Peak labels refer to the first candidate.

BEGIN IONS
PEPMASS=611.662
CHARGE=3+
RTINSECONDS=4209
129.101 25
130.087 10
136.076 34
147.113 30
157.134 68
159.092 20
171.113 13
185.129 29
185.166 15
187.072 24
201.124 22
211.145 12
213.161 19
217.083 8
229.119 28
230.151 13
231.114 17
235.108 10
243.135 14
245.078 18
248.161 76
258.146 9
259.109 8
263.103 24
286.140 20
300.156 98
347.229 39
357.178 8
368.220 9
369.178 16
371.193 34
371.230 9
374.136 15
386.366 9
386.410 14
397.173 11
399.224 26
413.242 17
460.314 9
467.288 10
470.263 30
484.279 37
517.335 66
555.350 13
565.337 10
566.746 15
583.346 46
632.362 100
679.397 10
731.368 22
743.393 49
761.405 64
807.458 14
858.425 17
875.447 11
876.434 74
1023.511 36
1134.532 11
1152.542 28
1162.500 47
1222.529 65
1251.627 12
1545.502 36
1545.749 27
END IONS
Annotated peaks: 147.113 [y1]; 248.161 [y2]; 347.229 [y3]; 460.314 [y4]; 517.335 [y5]; 875.447 [y8]; 185.129 [b2]; 371.193 [b4]; 484.279 [b5]; 583.346 [b6]; 129.101 [y1-H2O]; 130.087 [y1-NH3]; 230.151 [y2-H2O]; 743.393 [y7-NH3]; 858.425 [y8-NH3]; 1134.532 [y10-NH3]; 565.337 [b6-H2O]; 157.134 [a2]; 555.350 [a6]; 300.156 [internal-LGE]; 371.230 [internal-GLVT]; 399.224 [internal-GELV]; 413.242 [internal-LGEL]
Peptide matches:
1) ALGELVVEFDENGLVTK [99%]
Formula: C82H133N19O28
Calculated monoisotopic mass: 1831.9567 Da
Explained intensity: 43%
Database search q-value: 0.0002
Neutral mass: 1831.964 Da
Stretches of unproven order: A1-L2, G3-E4, V7-F9, D10-N12

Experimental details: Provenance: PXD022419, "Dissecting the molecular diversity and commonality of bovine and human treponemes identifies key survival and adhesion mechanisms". Conditions of this sample: organism: Treponema phagedenis; material: cell pellet. Proteolysis: trypsin. Tandem mass spectra were obtained on Q Exactive.